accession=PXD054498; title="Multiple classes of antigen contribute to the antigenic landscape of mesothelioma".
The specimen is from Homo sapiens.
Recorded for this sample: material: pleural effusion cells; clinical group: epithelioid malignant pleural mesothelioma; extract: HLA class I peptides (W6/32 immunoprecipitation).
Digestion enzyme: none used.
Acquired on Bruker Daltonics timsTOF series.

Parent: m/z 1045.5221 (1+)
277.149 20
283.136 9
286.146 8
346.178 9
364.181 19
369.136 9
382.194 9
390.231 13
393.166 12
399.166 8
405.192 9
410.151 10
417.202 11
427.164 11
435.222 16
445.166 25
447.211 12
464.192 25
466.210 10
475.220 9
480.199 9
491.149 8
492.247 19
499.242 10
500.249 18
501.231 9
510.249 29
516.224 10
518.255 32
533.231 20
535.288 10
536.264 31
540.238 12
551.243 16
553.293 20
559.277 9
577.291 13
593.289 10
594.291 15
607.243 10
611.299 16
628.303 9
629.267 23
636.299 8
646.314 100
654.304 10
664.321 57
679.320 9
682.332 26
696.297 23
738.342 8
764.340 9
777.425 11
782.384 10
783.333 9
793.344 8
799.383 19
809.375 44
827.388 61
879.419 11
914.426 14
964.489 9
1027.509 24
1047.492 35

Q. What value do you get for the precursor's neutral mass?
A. 1044.515 Da, the result of (m/z minus 1.00728) times 1.

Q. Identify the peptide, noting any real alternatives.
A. SYIATQYSL
Estimated probability: 0.99
Could also be: none

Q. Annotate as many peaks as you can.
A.
- 277.149: int(YI)
- 364.181: b3
- 382.194: y3
- 393.166: int(TQY)
- 417.202: b4-H2O
- 435.222: b4
- 480.199: int(TQYS)
- 492.247: y4-H2O
- 510.249: y4
- 518.255: b5-H2O
- 536.264: b5
- 593.289: y5-H2O
- 611.299: y5
- 646.314: b6-H2O
- 664.321: b6
- 682.332: y6
- 799.383: a7
- 809.375: b7-H2O
- 827.388: b7
- 914.426: b8
- 1027.509: precursor-H2O

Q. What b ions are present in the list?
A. b3, b4, b5, b6, b7 and b8.

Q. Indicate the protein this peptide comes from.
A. Delta(14)-sterol reductase LBR (LBR, Q14739), residues 160 to 168.